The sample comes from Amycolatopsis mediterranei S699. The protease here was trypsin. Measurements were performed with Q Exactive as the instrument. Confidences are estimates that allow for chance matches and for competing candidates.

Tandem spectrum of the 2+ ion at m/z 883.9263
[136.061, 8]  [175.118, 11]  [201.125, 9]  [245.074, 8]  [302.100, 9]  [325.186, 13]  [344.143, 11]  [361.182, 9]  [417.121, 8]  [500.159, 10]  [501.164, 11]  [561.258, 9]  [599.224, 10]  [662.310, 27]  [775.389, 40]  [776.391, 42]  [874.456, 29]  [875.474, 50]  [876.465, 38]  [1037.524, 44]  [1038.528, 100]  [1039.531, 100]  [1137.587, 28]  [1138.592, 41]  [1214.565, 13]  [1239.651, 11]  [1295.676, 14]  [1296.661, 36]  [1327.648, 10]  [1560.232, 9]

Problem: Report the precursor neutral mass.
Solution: Computed: 1765.838 Da. Method: (m/z − 1.00728) × 2.

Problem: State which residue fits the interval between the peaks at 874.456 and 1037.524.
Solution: Gap: 163.068 | Match: tyrosine (Y) | Residue mass: 163.063

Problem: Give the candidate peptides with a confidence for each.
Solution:
1. IDDEGTVYVLTAEGER: near certain, 99%

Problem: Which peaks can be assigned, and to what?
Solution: y1 at 175.118; a2 at 201.125; int. DEG at 302.100; b3 at 344.143; y3 at 361.182; int. DDEG at 417.121; y5 at 561.258; y6 at 662.310; y7 at 775.389; y8 at 874.456; y9 at 1037.524

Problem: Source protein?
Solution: DNA repair ATPase (RAM_12125, A0A9R0NUP5), residues 42 to 57.

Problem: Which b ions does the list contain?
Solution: b3.

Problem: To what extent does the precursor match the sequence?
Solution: We calculate m/z 883.9258, so the error is +0.6 ppm.

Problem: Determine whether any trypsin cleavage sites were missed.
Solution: It has none.